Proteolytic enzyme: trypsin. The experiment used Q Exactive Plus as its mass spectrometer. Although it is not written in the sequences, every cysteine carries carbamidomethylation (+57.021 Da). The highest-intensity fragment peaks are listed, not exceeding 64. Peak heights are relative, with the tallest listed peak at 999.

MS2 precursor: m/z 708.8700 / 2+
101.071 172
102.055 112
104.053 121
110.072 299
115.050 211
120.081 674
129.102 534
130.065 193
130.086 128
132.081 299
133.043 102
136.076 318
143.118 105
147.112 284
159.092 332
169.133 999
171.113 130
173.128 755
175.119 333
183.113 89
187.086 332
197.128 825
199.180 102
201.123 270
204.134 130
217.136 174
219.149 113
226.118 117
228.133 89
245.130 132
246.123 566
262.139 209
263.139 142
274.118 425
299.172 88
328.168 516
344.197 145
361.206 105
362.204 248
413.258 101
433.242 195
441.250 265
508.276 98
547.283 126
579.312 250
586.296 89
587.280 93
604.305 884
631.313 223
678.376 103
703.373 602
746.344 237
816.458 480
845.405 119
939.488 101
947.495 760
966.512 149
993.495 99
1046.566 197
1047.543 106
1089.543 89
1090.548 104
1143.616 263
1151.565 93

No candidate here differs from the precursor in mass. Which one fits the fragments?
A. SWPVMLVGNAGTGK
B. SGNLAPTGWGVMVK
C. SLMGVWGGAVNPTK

(A)

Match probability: 0.99
Peak assignments: y1 = 147.112; y2 = 204.134; y4 = 362.204; y5 = 433.242; y6 = 547.283; y7 = 604.305; y8 = 703.373; y9 = 816.458; y10 = 947.495; y11 = 1046.566; y12 = 1143.616; b2 = 274.118; y1-H2O = 129.102; y1-NH3 = 130.086; y4-H2O = 344.197; y7-H2O = 586.296; y7-NH3 = 587.280; a2 = 246.123; int(PVM) = 328.168; int(PVML) = 441.250; imm M = 104.053; imm W = 159.092
Probably mixed in: TVM(ox)ENFVAFVDK (2+), giving b2 = 201.123; y2 = 262.139; y3 = 361.206; y4 = 508.276; y5 = 579.312; y8 = 939.488